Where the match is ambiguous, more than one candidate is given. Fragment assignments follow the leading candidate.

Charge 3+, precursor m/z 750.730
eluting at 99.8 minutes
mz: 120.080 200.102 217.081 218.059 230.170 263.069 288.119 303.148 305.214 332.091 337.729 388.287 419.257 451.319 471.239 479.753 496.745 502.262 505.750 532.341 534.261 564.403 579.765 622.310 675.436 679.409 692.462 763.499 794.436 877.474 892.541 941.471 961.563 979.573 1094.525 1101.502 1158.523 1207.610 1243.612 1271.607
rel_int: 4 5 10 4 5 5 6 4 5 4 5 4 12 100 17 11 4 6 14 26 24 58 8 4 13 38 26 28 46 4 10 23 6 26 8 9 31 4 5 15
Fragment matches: 451.32 is y1 +K[TMTpro], 564.40 is y2 +L, 692.46 is y3 +Q, 763.50 is y4 +A, 892.54 is y5 +E, 979.57 is y6 +S, 419.26 is b1 +[TMTpro]-N, 532.34 is b2 +L, 679.41 is b3 +F, 794.44 is b4 +D, 941.47 is b5 +M[Oxidation], 1101.50 is b6 +C[Carbamidomethyl], 1158.52 is b7 +G, 1271.61 is b8 +I, 675.44 is y3-NH3, 961.56 is y6-H2O, 877.47 is b5-CH4SO, 1094.53 is b7-CH4SO, 1207.61 is b8-CH4SO, 1243.61 is a8, 200.10 is int(AQ), 217.08 is int(SE), 218.06 is int(C[Carbamidomethyl]G), 263.07 is int(DM[Oxidation]), 288.12 is int(SEA), 120.08 is immonium F, 305.21 is whole tag
Peptide candidates:
1. [TMTpro]-NLFDM[Oxidation]C[Carbamidomethyl]GISEAQLK[TMTpro], secure, 99%
Calculated mass: 2249.1681 Da | Cleavages seen: 13 of 13 | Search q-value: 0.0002 | From protein: Actin nucleation-promoting factor WASL (WASL, O00401) | Taxon: Homo sapiens | Stretches of unproven order: none

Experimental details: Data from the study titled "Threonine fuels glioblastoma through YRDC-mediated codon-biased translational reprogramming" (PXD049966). The material is from Homo sapiens. Sample details: strain: GSC456; material: glioblastoma stem cells; health: glioblastoma; fraction: 04. enzyme=trypsin. The instrument was Orbitrap Fusion Lumos, and the fragmentation method was HCD.